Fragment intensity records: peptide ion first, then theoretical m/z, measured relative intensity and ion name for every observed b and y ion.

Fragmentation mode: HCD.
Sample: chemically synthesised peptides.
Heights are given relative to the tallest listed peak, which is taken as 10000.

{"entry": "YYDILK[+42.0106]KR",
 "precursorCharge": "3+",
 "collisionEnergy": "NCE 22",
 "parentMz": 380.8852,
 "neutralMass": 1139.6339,
 "mz_array": [175.119, 293.705, 303.214, 327.134, 350.247, 407.761, 442.161, 473.319, 489.293, 586.404, 699.488, 814.515],
 "intensity_array": [100, 400, 200, 200, 1400, 5000, 200, 600, 10000, 900, 200, 200],
 "ann": ["y1", "y4 2+", "y2", "b2", "y5 2+", "y6 2+", "b3", "y3", "y7 2+", "y4", "y5", "y6"]}

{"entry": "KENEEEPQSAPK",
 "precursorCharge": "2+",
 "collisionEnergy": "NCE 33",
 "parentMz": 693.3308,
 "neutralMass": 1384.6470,
 "mz_array": [147.113, 244.166, 258.145, 315.203, 372.188, 402.235, 492.717, 501.230, 530.293, 536.233, 627.346, 630.273, 756.389, 759.316, 856.368, 885.431, 984.427, 1014.474, 1071.459, 1128.517, 1142.496, 1239.549, 1257.559],
 "intensity_array": [700, 10000, 700, 1200, 400, 1100, 200, 500, 200, 300, 4299, 600, 1200, 2200, 200, 1500, 400, 700, 400, 2500, 3000, 300, 1899],
 "ann": ["y1", "y2", "b2", "y3", "b3", "y4", "b8 2+", "b4", "y5", "b9 2+", "y6", "b5", "y7", "b6", "b7", "y8", "b8", "y9", "b9", "y10", "b10", "b11", "y11"]}

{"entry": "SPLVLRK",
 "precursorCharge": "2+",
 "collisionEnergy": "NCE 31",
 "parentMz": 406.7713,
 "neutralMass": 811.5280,
 "mz_array": [147.113, 185.092, 258.187, 298.176, 303.214, 314.729, 333.719, 363.255, 397.245, 416.298, 515.366, 628.450, 666.430, 725.503],
 "intensity_array": [200, 2800, 200, 1400, 500, 600, 100, 6499, 300, 3601, 9102, 10000, 200, 1000],
 "ann": ["y1", "b2", "y4 2+", "b3", "y2", "y5 2+", "b6 2+", "y6 2+", "b4", "y3", "y4", "y5", "b6", "y6"]}

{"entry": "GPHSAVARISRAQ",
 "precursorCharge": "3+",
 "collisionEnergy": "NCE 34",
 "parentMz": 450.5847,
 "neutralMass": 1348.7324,
 "mz_array": [147.076, 155.081, 218.114, 292.140, 374.215, 379.172, 401.238, 450.772, 461.247, 486.291, 529.807, 574.331, 598.336],
 "intensity_array": [500, 800, 200, 800, 100, 100, 200, 700, 600, 1899, 10000, 700, 6099],
 "ann": ["y1", "b2", "y2", "b3", "y3", "b4", "y7 2+", "y8 2+", "y4", "y9 2+", "y10 2+", "y5", "y11 2+"]}

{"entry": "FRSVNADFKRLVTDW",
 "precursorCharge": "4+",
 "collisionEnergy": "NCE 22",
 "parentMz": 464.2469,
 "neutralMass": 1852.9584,
 "mz_array": [205.097, 302.664, 320.124, 355.534, 391.209, 395.696, 478.605, 490.277, 512.288, 532.798, 550.630, 569.637, 590.311, 604.320, 625.830, 682.852, 790.384],
 "intensity_array": [1000, 200, 200, 100, 200, 100, 200, 400, 300, 300, 10000, 500, 400, 200, 600, 800, 500],
 "ann": ["y1", "b5 2+", "y2", "y8 3+", "b3", "b7 2+", "b12 3+", "b4", "b13 3+", "y8 2+", "b14 3+", "y14 3+", "y9 2+", "b5", "y10 2+", "y11 2+", "b7"]}

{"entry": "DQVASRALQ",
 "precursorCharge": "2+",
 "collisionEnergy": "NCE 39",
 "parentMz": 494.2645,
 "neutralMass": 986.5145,
 "mz_array": [147.076, 244.093, 260.160, 331.198, 343.161, 487.299, 574.331, 645.368, 657.331, 728.369, 744.436, 841.453],
 "intensity_array": [2600, 9102, 600, 100, 700, 500, 2900, 10000, 500, 400, 6802, 200],
 "ann": ["y1", "b2", "y2", "y3", "b3", "y4", "y5", "y6", "b6", "b7", "y7", "b8"]}

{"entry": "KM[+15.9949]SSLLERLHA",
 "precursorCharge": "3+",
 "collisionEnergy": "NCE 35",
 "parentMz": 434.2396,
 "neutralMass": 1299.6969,
 "mz_array": [227.114, 248.653, 276.138, 282.147, 313.174, 340.198, 363.170, 369.716, 426.259, 450.202, 469.775, 481.260, 496.299, 513.291, 537.802, 563.286, 586.808, 606.332, 625.342, 676.370, 738.426, 851.510, 938.542, 1025.574],
 "intensity_array": [5568, 714, 571, 286, 571, 1000, 286, 2143, 2286, 1714, 2286, 5997, 5000, 4428, 2286, 2000, 1571, 428, 10000, 286, 9282, 2571, 2429, 1000],
 "ann": ["y2", "y4 2+", "b2", "b5 2+", "y5 2+", "y3", "b3", "y6 2+", "y7 2+", "b4", "y8 2+", "b8 2+", "y4", "y9 2+", "b9 2+", "b5", "y10 2+", "b10 2+", "y5", "b6", "y6", "y7", "y8", "y9"]}

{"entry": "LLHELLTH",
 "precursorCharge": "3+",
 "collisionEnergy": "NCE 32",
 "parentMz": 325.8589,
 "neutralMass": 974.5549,
 "mz_array": [129.066, 156.077, 227.175, 257.124, 364.234, 370.208, 375.201, 431.743, 483.293, 493.277, 612.335],
 "intensity_array": [100, 10000, 300, 3999, 700, 1000, 3401, 300, 800, 1200, 1200],
 "ann": ["y2 2+", "y1", "b2", "y2", "b3", "y3", "y6 2+", "y7 2+", "y4", "b4", "y5"]}

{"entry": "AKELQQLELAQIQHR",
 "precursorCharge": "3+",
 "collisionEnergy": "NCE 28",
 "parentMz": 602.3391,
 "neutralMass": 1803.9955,
 "mz_array": [156.593, 175.119, 200.139, 277.164, 285.666, 312.178, 329.182, 341.193, 349.695, 376.712, 406.237, 433.254, 440.236, 442.266, 470.759, 497.775, 527.301, 553.320, 554.317, 562.819, 570.325, 618.346, 626.848, 681.379, 682.376, 683.390, 698.383, 738.918, 752.416, 803.439, 811.467, 815.949, 865.500, 867.487, 940.510, 994.543, 1053.594, 1107.627, 1124.631, 1235.686, 1252.690],
 "intensity_array": [100, 1600, 3899, 800, 200, 2400, 1600, 1000, 900, 2300, 500, 2100, 5498, 1100, 2300, 700, 1300, 6201, 2600, 900, 1000, 1500, 500, 7798, 4900, 1100, 2400, 4099, 7300, 10000, 1801, 400, 3899, 400, 4500, 2800, 1600, 1000, 1200, 500, 600],
 "ann": ["y2 2+", "y1", "b2", "y4 2+", "b5 2+", "y2", "b3", "y5 2+", "b6 2+", "y6 2+", "b7 2+", "y7 2+", "y3", "b4", "b8 2+", "y8 2+", "b9 2+", "y4", "y9 2+", "b10 2+", "b5", "y10 2+", "b11 2+", "y5", "y11 2+", "b12 2+", "b6", "y12 2+", "y6", "y13 2+", "b7", "b14 2+", "y7", "y14 2+", "b8", "y8", "b9", "y9", "b10", "y10", "b11"]}

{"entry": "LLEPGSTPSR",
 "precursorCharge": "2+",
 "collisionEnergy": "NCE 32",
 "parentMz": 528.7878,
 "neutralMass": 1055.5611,
 "mz_array": [175.119, 227.175, 351.182, 356.218, 359.204, 415.704, 460.251, 547.283, 604.305, 701.358, 830.400, 943.484],
 "intensity_array": [400, 4600, 3501, 900, 1700, 100, 700, 400, 1300, 10000, 2300, 200],
 "ann": ["y1", "b2", "y7 2+", "b3", "y3", "y8 2+", "y4", "y5", "y6", "y7", "y8", "y9"]}

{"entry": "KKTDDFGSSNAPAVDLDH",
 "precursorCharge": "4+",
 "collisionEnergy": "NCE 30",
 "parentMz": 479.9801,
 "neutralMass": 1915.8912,
 "mz_array": [129.102, 156.077, 257.197, 271.104, 294.653, 299.645, 368.187, 383.690, 384.188, 396.698, 419.209, 440.214, 473.272, 483.730, 499.215, 519.746, 540.751, 576.270, 588.299, 598.283, 624.796, 660.315, 669.320, 735.367, 766.373, 767.363, 792.389, 837.410, 879.421, 966.453, 1080.496, 1151.533],
 "intensity_array": [2400, 6602, 300, 2500, 100, 500, 200, 10000, 5298, 100, 300, 900, 300, 1300, 4299, 400, 4900, 5200, 700, 5098, 600, 1000, 4500, 500, 4700, 1600, 400, 200, 400, 400, 200, 200],
 "ann": ["b2 2+", "y1", "b2", "y2", "b5 2+", "y5 2+", "b6 2+", "y7 2+", "y3", "b7 2+", "y8 2+", "b8 2+", "b4", "b9 2+", "y4", "y10 2+", "b10 2+", "b11 2+", "b5", "y5", "b12 2+", "b13 2+", "y6", "b6", "y7", "b15 2+", "b7", "y8", "b8", "b9", "b10", "b11"]}

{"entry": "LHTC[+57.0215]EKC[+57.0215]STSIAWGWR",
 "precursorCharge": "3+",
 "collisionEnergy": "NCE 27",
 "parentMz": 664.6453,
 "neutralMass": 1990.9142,
 "mz_array": [175.119, 251.150, 352.198, 418.220, 465.202, 508.718, 559.242, 602.758, 604.299, 641.271, 659.300, 675.336, 676.332, 694.818, 740.854, 769.366, 788.420, 816.369, 820.869, 871.393, 875.452, 939.922, 976.500, 1063.532, 1204.509, 1223.563, 1351.658],
 "intensity_array": [1700, 8999, 800, 2900, 700, 1000, 600, 800, 6001, 1100, 2500, 10000, 3401, 600, 400, 800, 3201, 400, 2000, 9102, 4299, 600, 1700, 2500, 400, 1500, 300],
 "ann": ["y1", "b2", "b3", "y3", "b7 2+", "b8 2+", "b9 2+", "b10 2+", "y4", "b5", "b11 2+", "y5", "y11 2+", "b12 2+", "y12 2+", "b6", "y6", "b14 2+", "y13 2+", "y14 2+", "y7", "y15 2+", "y8", "y9", "b10", "y10", "y11"]}